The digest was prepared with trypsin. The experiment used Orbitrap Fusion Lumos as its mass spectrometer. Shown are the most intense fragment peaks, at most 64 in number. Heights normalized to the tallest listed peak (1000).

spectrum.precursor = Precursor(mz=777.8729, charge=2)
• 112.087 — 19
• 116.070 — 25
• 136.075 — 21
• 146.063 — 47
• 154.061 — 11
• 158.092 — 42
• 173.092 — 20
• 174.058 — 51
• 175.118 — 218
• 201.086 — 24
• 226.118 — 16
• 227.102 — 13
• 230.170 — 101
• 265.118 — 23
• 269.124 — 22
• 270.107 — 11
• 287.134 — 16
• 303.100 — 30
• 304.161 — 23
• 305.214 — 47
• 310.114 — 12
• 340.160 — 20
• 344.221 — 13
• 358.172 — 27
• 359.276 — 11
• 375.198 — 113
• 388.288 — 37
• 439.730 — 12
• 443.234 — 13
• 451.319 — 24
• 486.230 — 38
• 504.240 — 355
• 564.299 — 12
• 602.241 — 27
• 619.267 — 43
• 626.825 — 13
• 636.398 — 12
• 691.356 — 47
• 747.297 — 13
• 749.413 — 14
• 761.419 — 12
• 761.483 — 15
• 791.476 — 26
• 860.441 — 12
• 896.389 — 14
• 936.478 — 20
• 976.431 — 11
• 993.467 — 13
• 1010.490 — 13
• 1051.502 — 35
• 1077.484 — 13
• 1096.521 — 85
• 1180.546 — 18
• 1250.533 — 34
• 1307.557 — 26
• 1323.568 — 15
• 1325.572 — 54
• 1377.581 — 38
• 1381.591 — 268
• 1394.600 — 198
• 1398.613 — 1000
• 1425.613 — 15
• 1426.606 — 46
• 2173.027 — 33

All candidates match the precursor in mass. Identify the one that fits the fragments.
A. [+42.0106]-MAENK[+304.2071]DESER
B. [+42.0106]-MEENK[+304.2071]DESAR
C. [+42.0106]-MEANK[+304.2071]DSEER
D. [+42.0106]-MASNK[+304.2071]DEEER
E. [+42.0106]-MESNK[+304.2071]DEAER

[+42.0106]-MESNK[+304.2071]DEAER, choice E. Number of matched b and y ions: 4 for A, 5 for B, 6 for C, 4 for D and 11 for E.

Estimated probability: 99%
Annotation: [(112.087, "immonium R-NH3"), (146.063, "a1"), (158.092, "y1-NH3"), (174.058, "b1"), (175.118, "y1"), (287.134, "y2-NH3"), (303.100, "b2"), (304.161, "y2"), (305.214, "intact tag"), (358.172, "y3-NH3"), (375.198, "y3"), (486.230, "y4-H2O"), (504.240, "y4"), (602.241, "y5-NH3"), (619.267, "y5"), (626.825, "y8(2+)"), (749.413, "int. SNK[+304.2071]D"), (936.478, "b5"), (1051.502, "b6"), (1180.546, "b7")]